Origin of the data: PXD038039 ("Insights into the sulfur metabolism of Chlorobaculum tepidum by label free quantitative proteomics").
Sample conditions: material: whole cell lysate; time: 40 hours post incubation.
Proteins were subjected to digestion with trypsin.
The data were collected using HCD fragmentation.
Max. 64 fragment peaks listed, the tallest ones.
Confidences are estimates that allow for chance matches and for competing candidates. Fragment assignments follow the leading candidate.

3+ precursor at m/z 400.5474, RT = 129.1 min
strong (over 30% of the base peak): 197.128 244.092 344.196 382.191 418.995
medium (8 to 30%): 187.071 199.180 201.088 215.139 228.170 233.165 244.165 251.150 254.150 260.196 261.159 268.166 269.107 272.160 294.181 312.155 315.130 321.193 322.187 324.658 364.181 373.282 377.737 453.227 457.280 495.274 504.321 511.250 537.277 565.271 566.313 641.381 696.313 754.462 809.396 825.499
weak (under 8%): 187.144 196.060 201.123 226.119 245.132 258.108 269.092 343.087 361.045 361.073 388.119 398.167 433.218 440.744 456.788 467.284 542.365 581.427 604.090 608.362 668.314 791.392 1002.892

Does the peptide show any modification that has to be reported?
None to report.

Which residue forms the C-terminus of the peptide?
Lysine, written K.

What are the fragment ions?
y5: 641.381
y4: 504.321
y2: 260.196
b7: 696.313
y5++: 321.193
y6: 754.462
y7: 825.499
y3: 373.282
y6++: 377.737
a7: 668.314
y3++: 187.144

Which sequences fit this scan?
{"MGGEAIHMLLK": "almost certain"}

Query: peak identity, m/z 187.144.
The annotation at m/z 187.144 is y3++, which stands for the last 3 residues (LLK), charge 2+.